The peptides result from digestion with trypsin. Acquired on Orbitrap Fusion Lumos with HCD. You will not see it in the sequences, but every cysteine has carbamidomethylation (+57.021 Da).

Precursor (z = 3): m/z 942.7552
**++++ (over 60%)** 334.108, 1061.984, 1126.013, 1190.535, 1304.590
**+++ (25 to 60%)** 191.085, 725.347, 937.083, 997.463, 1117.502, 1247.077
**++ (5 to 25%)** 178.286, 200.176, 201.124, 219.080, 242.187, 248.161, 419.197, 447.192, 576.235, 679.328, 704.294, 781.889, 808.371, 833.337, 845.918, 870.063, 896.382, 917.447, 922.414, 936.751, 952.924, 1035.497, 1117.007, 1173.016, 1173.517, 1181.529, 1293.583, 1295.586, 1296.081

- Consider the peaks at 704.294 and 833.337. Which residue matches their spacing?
  A gap of 129.043 fits glutamate (E), residue mass 129.043.

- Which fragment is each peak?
  248.161 [y2], 679.328 [y6], 808.371 [y7], 922.414 [y8], 1035.497 [y9], 1293.583 [y11], 725.347 [y12²⁺], 781.889 [y13²⁺], 845.918 [y14²⁺], 917.447 [y15²⁺], 997.463 [y16²⁺], 1061.984 [y17²⁺], 1126.013 [y18²⁺], 1190.535 [y19²⁺], 1247.077 [y20²⁺], 1304.590 [y21²⁺], 870.063 [y21³⁺], 219.080 [b2], 334.108 [b3], 447.192 [b4], 576.235 [b5], 704.294 [b6], 833.337 [b7], 896.382 [b14²⁺], 952.924 [b15²⁺], 1117.007 [y18-H2O²⁺], 1117.502 [y18-NH3²⁺], 1181.529 [y19-H2O²⁺], 1295.586 [y21-H2O²⁺], 1296.081 [y21-NH3²⁺], 1173.016 [b19-H2O²⁺], 191.085 [a2], 419.197 [a4], 936.751 [parent-H2O³⁺], 937.083 [parent-NH3³⁺], 1173.517 [b19-H2O²⁺ iso1]

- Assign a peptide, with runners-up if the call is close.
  {"SMDLEQECE(me)QLREELNETNSETK": "90%"}